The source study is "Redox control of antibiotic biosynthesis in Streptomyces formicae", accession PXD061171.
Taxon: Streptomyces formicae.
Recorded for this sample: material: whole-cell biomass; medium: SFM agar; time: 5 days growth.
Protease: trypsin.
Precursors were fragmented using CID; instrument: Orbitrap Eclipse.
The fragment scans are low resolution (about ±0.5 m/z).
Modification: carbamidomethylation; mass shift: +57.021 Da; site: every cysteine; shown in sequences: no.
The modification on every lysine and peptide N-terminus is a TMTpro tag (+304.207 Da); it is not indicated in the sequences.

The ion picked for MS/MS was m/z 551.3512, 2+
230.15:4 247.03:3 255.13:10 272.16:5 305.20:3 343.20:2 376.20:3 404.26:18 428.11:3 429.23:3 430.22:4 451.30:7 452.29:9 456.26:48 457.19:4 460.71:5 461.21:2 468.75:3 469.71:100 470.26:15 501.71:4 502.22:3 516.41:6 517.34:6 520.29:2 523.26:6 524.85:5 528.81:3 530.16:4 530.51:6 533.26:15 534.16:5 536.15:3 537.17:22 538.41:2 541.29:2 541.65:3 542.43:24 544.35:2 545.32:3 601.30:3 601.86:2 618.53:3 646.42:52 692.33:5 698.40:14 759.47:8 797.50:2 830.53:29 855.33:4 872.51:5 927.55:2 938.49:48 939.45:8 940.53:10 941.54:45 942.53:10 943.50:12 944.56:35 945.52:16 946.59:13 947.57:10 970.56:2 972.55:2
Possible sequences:
* VLELAPR (confident, 99%)
Modified residues: only the fixed ones
Monoisotopic mass: 1100.6878 Da
Precursor mass error: +0.0 ppm
Bonds covered: 6 of 6
Protein's organism: Streptomyces formicae
Precursor neutral mass: 1100.688 Da
Stretches of unproven order: none
Marked peaks: 646.42 b3 | 456.26 y4 | 830.53 b5 | 542.43 parent-H2O 2+ | 404.26 b1 | 698.40 y6 | 255.13 y2-NH3 | 759.47 b4 | 517.34 b2 | 272.16 y2 | 457.19 y4 isotope | 376.20 a1 | 927.55 b6 | 343.20 y3